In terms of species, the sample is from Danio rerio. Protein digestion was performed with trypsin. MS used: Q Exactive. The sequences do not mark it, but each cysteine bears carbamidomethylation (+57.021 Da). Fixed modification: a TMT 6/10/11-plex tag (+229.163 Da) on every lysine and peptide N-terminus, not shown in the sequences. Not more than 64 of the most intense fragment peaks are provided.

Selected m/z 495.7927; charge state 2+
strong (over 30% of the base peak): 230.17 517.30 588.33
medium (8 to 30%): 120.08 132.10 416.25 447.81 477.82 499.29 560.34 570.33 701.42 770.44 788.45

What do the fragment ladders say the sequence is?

For precursor m/z 495.7927 and charge 2+: neutral mass 989.571 Da.

b ladder, read from the N-terminal end, beginning with a proton (1.007):
b1 416.25: +415.24 = W with the terminal +229.16
b2 517.30: +101.05 = T
b3 588.33: +71.03 = A
b4 701.42: +113.09 = L/I
b5 788.45: +87.03 = S
The last b ion falls 184.12 short of MH+ minus water, which corresponds to a gap (could be A + L/I, in either order)

Together the steps give WTALS<184.12>, with each open stretch written as its mass. Mass does not tell L from I, so L stands for either.

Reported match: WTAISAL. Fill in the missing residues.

184.12 = AL (calculated 184.121)
Calculated mass 989.575 Da; observed 989.571 Da.

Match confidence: confident, 99%
Fragment matches: 588.33 b3 | 517.30 b2 | 230.17 intact tag | 132.10 y1 | 416.25 b1 | 701.42 b4 | 499.29 b2-H2O | 560.34 a3 | 788.45 b5 | 770.44 b5-H2O | 570.33 b3-H2O